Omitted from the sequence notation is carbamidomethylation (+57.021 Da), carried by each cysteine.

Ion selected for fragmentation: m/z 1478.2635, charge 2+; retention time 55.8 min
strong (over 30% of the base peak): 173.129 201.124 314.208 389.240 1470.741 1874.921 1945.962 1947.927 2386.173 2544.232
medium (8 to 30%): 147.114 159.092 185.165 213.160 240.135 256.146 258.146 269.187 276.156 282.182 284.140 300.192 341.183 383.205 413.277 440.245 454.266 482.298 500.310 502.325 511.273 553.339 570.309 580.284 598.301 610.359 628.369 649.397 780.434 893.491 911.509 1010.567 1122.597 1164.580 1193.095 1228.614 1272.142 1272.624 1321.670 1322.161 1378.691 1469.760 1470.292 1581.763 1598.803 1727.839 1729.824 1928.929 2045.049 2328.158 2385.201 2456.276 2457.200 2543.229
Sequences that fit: {"SIIVSAGPWVAFEQSNFRGEMFILEK": "99%"}
Mods: none
Formula: C137H207N33O38S
Theoretical neutral mass: 2954.5001 Da
Mass error: +4.2 ppm
Species: Homo sapiens
Measured neutral mass: 2954.512 Da
Stretches of unproven order: S1-I2, P8-W9, S15-F17, R18-E20
Annotated peaks:
  147.11 y1 +K
  276.16 y2 +E
  389.24 y3 +L
  502.33 y4 +I
  649.40 y5 +F
  780.43 y6 +M
  1122.60 y9 +RGE
  1470.74 y12 +SNF
  1598.80 y13 +Q
  1727.84 y14 +E
  1874.92 y15 +F
  1945.96 y16 +A
  2045.05 y17 +V
  2328.16 y19 +PW
  1164.58 y19++
  2385.20 y20 +G
  1193.10 y20++
  1228.61 y21++ +A
  2543.23 y22 +S
  1272.14 y22++
  1321.67 y23++ +V
  201.12 b2 +SI
  314.21 b3 +I
  413.28 b4 +V
  500.31 b5 +S
  628.37 b7 +AG
  911.51 b9 +PW
  1010.57 b10 +V
  258.15 y2-H2O
  1581.76 y13-NH3
  1928.93 y16-NH3
  482.30 b5-H2O
  553.34 b6-H2O
  610.36 b7-H2O
  893.49 b9-H2O
  173.13 a2
  1469.76 prec-NH3++
  185.17 internal IV-CO
  213.16 internal IV
  256.15 internal PW-CO
  282.18 internal IVS-H2O
  284.14 internal PW
  300.19 internal IVS
  159.09 imm(W)
  1322.16 y23++ isotope
  2544.23 y22 isotope

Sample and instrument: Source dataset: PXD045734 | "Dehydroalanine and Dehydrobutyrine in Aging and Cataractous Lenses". The specimen is from Homo sapiens. Recorded for this sample: material: lens fiber cells; extract: urea-insoluble fraction; lens region: inner nucleus. Enzymatic digestion was performed using trypsin. Spectra were recorded on Q Exactive using HCD fragmentation.